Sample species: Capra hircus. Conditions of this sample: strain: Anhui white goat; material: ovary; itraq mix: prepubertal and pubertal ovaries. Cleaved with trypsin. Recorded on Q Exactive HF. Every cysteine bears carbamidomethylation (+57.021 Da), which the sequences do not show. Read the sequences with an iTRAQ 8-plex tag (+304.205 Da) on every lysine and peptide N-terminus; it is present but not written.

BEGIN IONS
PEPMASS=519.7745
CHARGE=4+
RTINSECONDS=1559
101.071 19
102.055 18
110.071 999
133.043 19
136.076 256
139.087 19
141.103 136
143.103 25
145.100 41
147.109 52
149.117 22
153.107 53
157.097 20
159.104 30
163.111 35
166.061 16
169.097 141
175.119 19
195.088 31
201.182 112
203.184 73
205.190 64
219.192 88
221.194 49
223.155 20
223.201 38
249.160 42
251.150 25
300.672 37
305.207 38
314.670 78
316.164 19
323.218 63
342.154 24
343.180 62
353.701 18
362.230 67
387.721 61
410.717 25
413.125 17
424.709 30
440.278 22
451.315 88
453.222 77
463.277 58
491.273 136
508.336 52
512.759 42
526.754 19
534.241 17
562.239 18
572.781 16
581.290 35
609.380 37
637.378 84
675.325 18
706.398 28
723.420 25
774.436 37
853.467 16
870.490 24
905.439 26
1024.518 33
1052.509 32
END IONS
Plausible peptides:
1. GEHGYGFHLHGEK (99%)
Calculated mass: 2075.0798 Da; Precursor error: -5.3 ppm; Share of listed intensity explained: 57%; Bonds covered: 10 of 12; Protein match: Na(+)/H(+) exchange regulatory cofactor NHE-RF (NHERF2, A0A452EVV7); Species: Capra hircus; Order not shown by the fragments: H8-L9, G11-E12
Peak assignments: 102.055: immonium E, 110.071: immonium H, 136.076: immonium Y, 195.088: int. HG, 223.155: int. HL-CO, 251.150: int. HL, 314.670: b3(2+), 342.154: int. GFH, 343.180: b4(2+), 362.230: b1, 387.721: y4(2+), 424.709: b5(2+), 451.315: y1, 453.222: b6(2+), 463.277: a2, 491.273: b2, 526.754: b7(2+), 637.378: y3, 774.436: y4, 870.490: y5-NH3, 905.439: b6, 1052.509: b7